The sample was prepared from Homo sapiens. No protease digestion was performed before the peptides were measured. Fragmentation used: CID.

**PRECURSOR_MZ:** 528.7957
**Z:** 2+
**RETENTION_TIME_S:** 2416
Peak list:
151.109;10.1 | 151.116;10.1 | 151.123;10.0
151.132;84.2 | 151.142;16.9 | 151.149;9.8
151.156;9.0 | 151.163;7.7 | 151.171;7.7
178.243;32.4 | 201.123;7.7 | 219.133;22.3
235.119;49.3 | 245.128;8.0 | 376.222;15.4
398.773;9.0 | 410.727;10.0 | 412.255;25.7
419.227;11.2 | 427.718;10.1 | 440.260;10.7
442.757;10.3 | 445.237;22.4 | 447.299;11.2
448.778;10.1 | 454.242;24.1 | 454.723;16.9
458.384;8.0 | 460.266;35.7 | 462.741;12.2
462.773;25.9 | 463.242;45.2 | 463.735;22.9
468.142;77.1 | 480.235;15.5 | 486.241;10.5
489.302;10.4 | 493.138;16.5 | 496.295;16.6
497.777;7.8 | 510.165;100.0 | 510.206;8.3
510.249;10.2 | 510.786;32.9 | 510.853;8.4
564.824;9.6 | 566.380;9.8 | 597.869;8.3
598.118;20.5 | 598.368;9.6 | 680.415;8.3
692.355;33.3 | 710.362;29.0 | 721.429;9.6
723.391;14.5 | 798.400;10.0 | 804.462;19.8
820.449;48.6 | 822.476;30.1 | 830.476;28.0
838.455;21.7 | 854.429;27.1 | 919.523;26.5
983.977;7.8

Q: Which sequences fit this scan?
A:
- HPTFNLKSL [very high]

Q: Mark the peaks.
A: y2 at 219.133, y6 at 721.429, y7 at 822.476, y8 at 919.523, y8++ at 460.266, b2 at 235.119, b6 at 710.362, b7 at 838.455, b8++ at 463.242, y2-H2O at 201.123, y7-H2O at 804.462, b6-H2O at 692.355, b7-H2O at 820.449, b7-H2O++ at 410.727, b8-H2O++ at 454.242